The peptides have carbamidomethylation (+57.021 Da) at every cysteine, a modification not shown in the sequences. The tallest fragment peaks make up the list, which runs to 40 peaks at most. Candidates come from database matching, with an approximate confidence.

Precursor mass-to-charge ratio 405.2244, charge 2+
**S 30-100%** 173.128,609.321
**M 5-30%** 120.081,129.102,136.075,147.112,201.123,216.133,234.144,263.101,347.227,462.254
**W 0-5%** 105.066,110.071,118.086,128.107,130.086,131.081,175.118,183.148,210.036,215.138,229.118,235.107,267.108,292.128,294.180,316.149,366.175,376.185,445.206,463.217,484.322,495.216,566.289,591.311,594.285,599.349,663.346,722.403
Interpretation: SIFDLSK
Est. probability: 90%
Could also be: SLDFLSK (5%)
The fragments do not clearly separate these candidates.
PTMs: none | Molecular formula: C37H60N8O12 | Mass error: +1.5 ppm | Matched intensity: 86% | Backbone bonds with an ion: 6 of 6 | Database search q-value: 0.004 | Neutral mass: 808.434 Da | Residues the ladder does not order: none
Assignments for the leading candidate: 120.08 -> immonium F; 129.10 -> y1-18; 130.09 -> y1-17; 147.11 -> y1; 173.13 -> a2; 201.12 -> b2; 216.13 -> y2-18; 229.12 -> int(DL); 234.14 -> y2; 235.11 -> int(FD-28); 263.10 -> int(FD); 316.15 -> int(DLS); 347.23 -> y3; 376.19 -> int(IFD); 445.21 -> b4-18; 462.25 -> y4; 463.22 -> b4; 591.31 -> y5-18; 609.32 -> y5; 722.40 -> y6

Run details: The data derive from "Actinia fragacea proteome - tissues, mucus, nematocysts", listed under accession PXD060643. Species sampled: Actinia fragacea. Sample conditions: extract: SDT buffer protein extract, trypsin digest. Cleavage enzyme: trypsin. Tandem mass spectra were obtained on Q Exactive HF.